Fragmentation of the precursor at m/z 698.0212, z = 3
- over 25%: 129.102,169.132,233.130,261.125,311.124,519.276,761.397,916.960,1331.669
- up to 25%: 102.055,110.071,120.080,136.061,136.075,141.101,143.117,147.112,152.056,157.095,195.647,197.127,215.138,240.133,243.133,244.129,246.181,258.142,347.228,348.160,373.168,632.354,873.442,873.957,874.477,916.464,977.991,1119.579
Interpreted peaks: 147.11: y1 | 246.18: y2 | 347.23: y3 | 519.28: y5 | 632.35: y6 | 874.48: y8 | 1119.58: y11 | 916.46: y18++ | 261.13: b2 | 348.16: b3 | 761.40: b7 | 1331.67: b13 | 129.10: y1-H2O | 197.13: b2-CH4SO | 233.13: a2 | 157.10: internal GV | 215.14: internal TI | 240.13: internal EK-H2O | 243.13: internal IE | 244.13: internal SGV | 258.14: internal EK | 373.17: internal SGVE | 102.06: Imm-E
Interpretation: M[+15.9949]LSGVEKPDSGTIELGDTVK
Assignment confidence: 99%
Elemental formula: C88H150N22O34S; Calculated mass: 2091.0406 Da; Backbone bonds with an ion: 11 of 19; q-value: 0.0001; Species: Vibrio cholerae; Observed mass: 2091.042 Da; Stretches of unproven order: M1-L2, G4-K7, P8-D9, S10-T12, G16-D17

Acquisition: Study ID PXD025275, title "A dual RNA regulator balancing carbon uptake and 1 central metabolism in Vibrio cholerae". Sample from Vibrio cholerae O1 biovar El Tor str. N16961. Experimental condition: material: cell lysate immunoprecipitate; genotype: wild type with empty vector control; treatment: anti-FLAG pull-down; medium: LB; time: mid-log phase. Protease: trypsin. Acquisition: HCD on Q Exactive Plus.